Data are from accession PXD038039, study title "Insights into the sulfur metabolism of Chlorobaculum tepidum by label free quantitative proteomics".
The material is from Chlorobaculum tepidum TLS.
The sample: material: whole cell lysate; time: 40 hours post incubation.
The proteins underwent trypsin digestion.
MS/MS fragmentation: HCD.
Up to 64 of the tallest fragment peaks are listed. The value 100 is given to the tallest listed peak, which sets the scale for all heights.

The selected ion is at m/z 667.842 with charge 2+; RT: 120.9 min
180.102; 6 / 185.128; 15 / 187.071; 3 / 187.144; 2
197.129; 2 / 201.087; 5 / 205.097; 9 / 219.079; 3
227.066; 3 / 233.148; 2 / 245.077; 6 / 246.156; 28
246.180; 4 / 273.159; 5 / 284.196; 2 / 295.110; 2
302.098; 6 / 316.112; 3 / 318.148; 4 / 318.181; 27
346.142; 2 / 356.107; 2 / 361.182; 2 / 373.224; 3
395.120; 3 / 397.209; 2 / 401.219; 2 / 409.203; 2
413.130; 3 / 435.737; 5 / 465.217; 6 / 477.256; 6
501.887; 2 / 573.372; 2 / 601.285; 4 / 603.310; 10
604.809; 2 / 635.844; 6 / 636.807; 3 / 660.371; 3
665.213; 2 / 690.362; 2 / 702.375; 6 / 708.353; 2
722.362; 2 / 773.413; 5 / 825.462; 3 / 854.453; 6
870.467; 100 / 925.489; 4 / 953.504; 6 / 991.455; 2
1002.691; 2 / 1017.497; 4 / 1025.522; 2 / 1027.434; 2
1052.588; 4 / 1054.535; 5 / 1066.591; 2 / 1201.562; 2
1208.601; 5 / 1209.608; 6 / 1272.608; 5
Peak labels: 187.071 int(DA); 205.097 b(2); 246.156 y(2); 318.148 int(GLM[Oxidation]); 318.181 b(3); 361.182 y(3); 397.209 int(PAVE); 401.219 b(4)-CH4SO; 435.737 y(8)++; 465.217 b(4); 603.310 y(5); 635.844 precursor-CH4SO++; 702.375 y(6); 773.413 y(7); 870.467 y(8); 953.504 y(9)-CH4SO; 1017.497 y(9); 1025.522 b(10)-CH4SO; 1066.591 y(10)-CH4SO
Best match: FGLM[Oxidation]PAVELDAR (near certain)
Formula: C59H95N15O18S; Theoretical neutral mass: 1333.6700 Da; Share of listed intensity explained: 60%; Cleavages seen: 8 of 11; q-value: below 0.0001; Taxon: Chlorobaculum tepidum; Measured neutral mass: 1333.669 Da
Another precursor seems to contribute: IAEDEGIAM[Oxidation]EAGHWDLVK, charge 3, m/z 667.32; its peaks: 185.128 b(2); 246.180 y(2); 660.371 y(5); 854.453 y(7); 925.489 y(8); 1054.535 y(9); 1201.562 y(10); 1272.608 y(11)